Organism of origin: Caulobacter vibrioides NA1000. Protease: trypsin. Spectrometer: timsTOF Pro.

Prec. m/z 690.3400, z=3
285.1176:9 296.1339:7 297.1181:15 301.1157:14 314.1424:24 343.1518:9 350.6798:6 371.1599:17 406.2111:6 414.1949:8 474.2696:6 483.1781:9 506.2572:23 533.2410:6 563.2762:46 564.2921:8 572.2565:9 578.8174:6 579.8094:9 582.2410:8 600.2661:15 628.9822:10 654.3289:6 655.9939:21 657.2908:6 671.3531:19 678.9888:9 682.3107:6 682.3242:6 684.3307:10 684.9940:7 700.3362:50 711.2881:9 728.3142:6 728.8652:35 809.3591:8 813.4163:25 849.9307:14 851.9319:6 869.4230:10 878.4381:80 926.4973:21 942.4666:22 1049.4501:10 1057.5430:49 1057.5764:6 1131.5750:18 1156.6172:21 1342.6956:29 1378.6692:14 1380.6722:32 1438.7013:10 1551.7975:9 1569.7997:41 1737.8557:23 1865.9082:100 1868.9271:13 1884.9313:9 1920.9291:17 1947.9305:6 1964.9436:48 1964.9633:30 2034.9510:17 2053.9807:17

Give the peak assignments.
m/z 506.26: y_6
m/z 563.28: y_7
m/z 700.34: y_8
m/z 813.42: y_9
m/z 926.50: y_10
m/z 1057.54: y_11
m/z 1156.62: y_12
m/z 578.82: y_12²⁺
m/z 671.35: y_14²⁺
m/z 728.87: y_15²⁺
m/z 1569.80: y_16
m/z 849.93: y_17²⁺
m/z 878.44: y_18²⁺
m/z 942.47: y_19²⁺
m/z 314.14: b_3
m/z 728.31: b_7
m/z 1865.91: b_19
m/z 682.32: y_8-H2O
m/z 1438.70: y_15-H2O
m/z 1551.80: y_16-H2O
m/z 1737.86: y_18-H2O
m/z 869.42: y_18-H2O²⁺
m/z 296.13: b_3-H2O
m/z 297.12: b_3-NH3
m/z 483.18: b_5-NH3
m/z 711.29: b_7-NH3
m/z 684.33: prec-H2O³⁺
m/z 301.12: int DNA
m/z 414.19: int IDNA

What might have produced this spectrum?
NAQGEIDNAVMLLHGTGGSGK
How sure: very strong, 99%
Next best: none found